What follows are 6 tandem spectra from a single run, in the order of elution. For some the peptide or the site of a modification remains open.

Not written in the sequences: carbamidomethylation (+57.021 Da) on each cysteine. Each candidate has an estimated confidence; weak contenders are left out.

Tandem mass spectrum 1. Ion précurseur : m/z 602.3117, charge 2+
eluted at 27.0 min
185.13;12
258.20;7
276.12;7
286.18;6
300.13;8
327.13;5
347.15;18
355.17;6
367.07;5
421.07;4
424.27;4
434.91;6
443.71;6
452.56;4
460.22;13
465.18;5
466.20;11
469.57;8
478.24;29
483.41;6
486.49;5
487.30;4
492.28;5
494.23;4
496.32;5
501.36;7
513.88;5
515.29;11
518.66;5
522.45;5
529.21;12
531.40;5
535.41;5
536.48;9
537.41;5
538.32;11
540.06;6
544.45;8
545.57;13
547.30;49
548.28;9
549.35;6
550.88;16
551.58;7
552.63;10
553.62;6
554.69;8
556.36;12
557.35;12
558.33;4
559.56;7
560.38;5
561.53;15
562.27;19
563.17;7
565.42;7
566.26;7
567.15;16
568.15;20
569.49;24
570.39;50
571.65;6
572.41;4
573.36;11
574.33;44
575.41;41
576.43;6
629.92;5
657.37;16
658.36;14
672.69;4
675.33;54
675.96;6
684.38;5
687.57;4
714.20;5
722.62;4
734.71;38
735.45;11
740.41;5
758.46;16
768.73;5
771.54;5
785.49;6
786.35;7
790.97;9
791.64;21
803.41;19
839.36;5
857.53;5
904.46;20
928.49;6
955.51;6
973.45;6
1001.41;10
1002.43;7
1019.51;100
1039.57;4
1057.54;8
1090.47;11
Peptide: LAS(+27.99)TQQSLAEK
Match confidence: 90%
Competing matches: nothing close
Ions assigned: 185.13 b2; 258.20 y2-H2O; 276.12 y2; 300.13 b3; 347.15 y3; 460.22 y4; 529.21 b5; 547.30 y5; 548.28 y5 iso1; 657.37 b6 or y6-H2O; 675.33 y6; 785.49 y7-H2O; 786.35 y7-NH3; 803.41 y7; 839.36 b8-H2O; 857.53 b8; 904.46 y8; 928.49 b9; 1019.51 y9; 1039.57 b10-H2O; 1057.54 b10; 1090.47 y10

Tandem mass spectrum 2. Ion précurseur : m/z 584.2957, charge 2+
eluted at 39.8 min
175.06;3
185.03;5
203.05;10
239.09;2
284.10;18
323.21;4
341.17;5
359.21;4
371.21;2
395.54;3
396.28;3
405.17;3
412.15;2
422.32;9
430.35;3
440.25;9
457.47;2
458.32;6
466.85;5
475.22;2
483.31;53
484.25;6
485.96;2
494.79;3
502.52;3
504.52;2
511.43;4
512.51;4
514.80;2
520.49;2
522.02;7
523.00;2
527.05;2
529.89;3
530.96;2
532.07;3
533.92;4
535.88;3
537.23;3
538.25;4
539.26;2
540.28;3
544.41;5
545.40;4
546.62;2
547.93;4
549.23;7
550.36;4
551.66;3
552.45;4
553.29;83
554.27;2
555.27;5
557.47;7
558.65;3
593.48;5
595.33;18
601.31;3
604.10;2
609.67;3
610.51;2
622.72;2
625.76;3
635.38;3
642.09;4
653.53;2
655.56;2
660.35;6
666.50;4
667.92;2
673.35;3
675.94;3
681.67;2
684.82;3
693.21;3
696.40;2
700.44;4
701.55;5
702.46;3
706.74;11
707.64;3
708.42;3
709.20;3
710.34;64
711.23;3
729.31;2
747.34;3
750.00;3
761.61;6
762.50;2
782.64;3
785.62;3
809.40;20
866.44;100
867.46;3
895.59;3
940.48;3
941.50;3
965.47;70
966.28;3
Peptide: TTVGVDGS(+27.99)LYK
Match confidence: 85%
Competing matches: nothing close
Ions assigned: 203.05 b2; 284.10 b3-H2O; 341.17 b4-H2O; 359.21 b4; 440.25 b5-H2O; 458.32 b5; 483.31 y9++; 538.25 y4; 555.27 b6-H2O; 595.33 y5; 710.34 y6; 711.23 y6 iso1; 809.40 y7; 866.44 y8; 867.46 y8 iso1; 965.47 y9; 966.28 y9 iso1

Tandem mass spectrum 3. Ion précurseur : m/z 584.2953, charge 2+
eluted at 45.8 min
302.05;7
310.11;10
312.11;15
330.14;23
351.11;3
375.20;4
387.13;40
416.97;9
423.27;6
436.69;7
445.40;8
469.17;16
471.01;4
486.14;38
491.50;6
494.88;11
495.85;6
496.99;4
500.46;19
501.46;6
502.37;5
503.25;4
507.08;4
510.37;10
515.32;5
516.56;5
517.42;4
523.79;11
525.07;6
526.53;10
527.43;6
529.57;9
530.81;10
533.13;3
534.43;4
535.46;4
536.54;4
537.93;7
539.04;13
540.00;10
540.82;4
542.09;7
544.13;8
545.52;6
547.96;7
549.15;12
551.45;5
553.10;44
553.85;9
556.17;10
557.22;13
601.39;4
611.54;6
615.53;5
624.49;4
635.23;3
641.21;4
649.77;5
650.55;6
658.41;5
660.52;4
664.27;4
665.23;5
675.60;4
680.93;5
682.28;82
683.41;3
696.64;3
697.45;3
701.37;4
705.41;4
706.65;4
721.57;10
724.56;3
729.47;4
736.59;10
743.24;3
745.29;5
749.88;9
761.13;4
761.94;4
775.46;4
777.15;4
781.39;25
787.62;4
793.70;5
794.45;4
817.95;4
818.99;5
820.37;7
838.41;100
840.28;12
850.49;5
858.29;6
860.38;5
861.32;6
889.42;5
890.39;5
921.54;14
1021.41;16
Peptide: (+27.99)-TTVGVDGSLYK
Match confidence: 85%
Competing matches: nothing close
Ions assigned: 310.11 y2; 312.11 b3-H2O; 330.14 b3; 387.13 b4; 423.27 y3; 469.17 y9++ or b5-NH3; 486.14 b5; 510.37 y4; 664.27 y6-H2O; 665.23 y6-NH3; 682.28 y6; 683.41 y6 iso1; 745.29 b8; 781.39 y7; 820.37 y8-H2O; 838.41 y8; 840.28 b9-H2O; 858.29 b9; 1021.41 b10

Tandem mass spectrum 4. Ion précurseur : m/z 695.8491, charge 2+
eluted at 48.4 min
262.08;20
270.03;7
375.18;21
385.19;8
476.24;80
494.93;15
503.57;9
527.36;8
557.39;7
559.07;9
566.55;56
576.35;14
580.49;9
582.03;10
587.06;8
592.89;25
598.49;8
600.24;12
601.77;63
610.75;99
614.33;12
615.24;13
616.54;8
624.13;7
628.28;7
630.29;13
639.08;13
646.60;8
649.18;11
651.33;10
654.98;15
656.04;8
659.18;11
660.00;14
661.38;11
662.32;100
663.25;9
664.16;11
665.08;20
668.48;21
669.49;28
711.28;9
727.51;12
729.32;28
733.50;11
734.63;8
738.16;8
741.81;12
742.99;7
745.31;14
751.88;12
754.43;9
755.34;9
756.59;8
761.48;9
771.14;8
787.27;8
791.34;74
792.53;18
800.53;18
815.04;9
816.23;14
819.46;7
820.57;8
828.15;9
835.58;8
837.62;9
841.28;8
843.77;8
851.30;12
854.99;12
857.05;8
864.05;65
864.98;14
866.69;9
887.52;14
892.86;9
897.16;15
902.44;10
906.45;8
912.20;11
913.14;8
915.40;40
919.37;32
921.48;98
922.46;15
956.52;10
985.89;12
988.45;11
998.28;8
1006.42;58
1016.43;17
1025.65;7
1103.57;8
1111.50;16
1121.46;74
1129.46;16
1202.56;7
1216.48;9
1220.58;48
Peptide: AVVN(+0.98)SQEWTLSR
Match confidence: 99%
Competing matches: nothing close
Ions assigned: 262.08 y2; 270.03 b3; 375.18 y3; 385.19 b4; 476.24 y4; 600.24 b6; 610.75 y10++; 662.32 y5; 663.25 y5 iso1; 711.28 b7-H2O; 729.32 b7; 791.34 y6; 792.53 y6 iso1; 915.40 b8; 919.37 y7; 988.45 y8-H2O or a9; 1006.42 y8; 1016.43 b9; 1111.50 b10-H2O; 1121.46 y9; 1129.46 b10; 1202.56 y10-H2O; 1216.48 b11; 1220.58 y10

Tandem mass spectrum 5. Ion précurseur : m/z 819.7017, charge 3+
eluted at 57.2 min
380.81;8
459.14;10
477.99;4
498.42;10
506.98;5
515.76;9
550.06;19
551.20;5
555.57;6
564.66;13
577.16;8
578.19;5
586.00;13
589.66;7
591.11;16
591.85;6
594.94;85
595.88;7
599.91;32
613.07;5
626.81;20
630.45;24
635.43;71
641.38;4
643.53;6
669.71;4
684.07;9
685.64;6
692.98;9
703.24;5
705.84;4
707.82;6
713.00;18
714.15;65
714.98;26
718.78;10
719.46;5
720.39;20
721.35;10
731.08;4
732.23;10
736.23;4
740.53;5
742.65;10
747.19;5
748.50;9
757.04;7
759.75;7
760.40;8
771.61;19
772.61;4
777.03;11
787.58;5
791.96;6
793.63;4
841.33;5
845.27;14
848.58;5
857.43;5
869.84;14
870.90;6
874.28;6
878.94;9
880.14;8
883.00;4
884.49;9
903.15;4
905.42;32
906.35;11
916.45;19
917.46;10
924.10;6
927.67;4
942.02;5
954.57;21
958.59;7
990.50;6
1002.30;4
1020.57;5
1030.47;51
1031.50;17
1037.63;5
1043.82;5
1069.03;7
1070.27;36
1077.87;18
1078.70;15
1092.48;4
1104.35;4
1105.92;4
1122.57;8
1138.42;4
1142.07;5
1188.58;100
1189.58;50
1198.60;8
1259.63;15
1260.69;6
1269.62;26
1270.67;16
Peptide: RGN(+0.98)AGDCLANPAAPWGQGIDMER
Match confidence: 90%
Competing matches: nothing close
Ions assigned: 515.76 b10++; 564.66 b11++; 594.94 y10++; 599.91 b12++; 630.45 y11++; 635.43 b13++; 684.07 b14++; 714.15 y13++; 720.39 y6; 721.35 y6 iso1; 732.23 b7; 771.61 y14++; 777.03 b15++; 845.27 b8; 869.84 b17++; 905.42 y8; 906.35 y8 iso1; 916.45 b9; 917.46 b9 iso1; 954.57 b19++; 1030.47 b10; 1031.50 b10 iso1; 1077.87 b21++; 1122.57 y21++; 1188.58 y10; 1189.58 y10 iso1; 1198.60 b12; 1259.63 y11; 1260.69 y11 iso1; 1269.62 b13; 1270.67 b13 iso1

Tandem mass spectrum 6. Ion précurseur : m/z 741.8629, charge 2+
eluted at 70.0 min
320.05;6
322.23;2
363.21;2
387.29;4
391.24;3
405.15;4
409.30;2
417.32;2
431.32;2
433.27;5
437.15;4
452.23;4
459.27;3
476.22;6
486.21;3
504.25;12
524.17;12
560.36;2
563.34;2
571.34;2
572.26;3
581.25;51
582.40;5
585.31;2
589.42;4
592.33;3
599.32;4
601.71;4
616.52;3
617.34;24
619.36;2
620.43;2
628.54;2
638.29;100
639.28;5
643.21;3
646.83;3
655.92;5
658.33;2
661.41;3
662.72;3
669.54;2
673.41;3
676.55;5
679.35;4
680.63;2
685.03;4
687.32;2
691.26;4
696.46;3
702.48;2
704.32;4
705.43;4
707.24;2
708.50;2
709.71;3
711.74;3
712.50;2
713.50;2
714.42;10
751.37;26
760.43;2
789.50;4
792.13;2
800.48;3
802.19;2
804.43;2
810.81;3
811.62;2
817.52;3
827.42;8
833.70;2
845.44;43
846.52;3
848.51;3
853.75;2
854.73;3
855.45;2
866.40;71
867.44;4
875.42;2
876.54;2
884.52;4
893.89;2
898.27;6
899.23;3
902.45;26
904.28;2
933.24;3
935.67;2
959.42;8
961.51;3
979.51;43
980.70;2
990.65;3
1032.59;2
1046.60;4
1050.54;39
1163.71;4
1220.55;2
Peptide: GDFIALDLGGSS(+27.99)FR
Match confidence: 70%
Competing matches: GDFIALDLGGS(+27.99)SFR, 15%
The site of the modification is ambiguous.
Ions assigned under the best match: 320.05 b3; 322.23 y2; 433.27 b4; 437.15 y3; 476.22 a5; 486.21 b5-H2O; 504.25 b5; 524.17 y4; 581.25 y5; 589.42 a6; 599.32 b6-H2O; 617.34 b6; 638.29 y6; 639.28 y6 iso1; 714.42 b7-H2O; 751.37 y7; 827.42 b8-H2O; 845.44 b8; 846.52 b8 iso1; 866.40 y8; 867.44 y8 iso1; 884.52 b9-H2O; 902.45 b9; 959.42 b10; 961.51 y9-H2O; 979.51 y9; 980.70 y9 iso1; 1032.59 y10-H2O; 1046.60 b11; 1050.54 y10

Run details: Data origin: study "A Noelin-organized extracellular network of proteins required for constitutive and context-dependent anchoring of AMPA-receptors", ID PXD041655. Species in the dataset: Mus musculus and Rattus norvegicus. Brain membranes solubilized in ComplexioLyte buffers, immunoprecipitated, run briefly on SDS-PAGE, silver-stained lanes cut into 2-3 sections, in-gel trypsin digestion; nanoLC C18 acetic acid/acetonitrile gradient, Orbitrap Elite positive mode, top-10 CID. The sample: method: Orbitrap Elite, nanoLC-MS/MS, CID top-10, positive; genotype: wild type; treatment: affinity purification with anti-His-tag antibody. For digestion, trypsin was used. Which fragmentation method? CID. Fragments were measured at unit resolution, so match them within 0.5 m/z.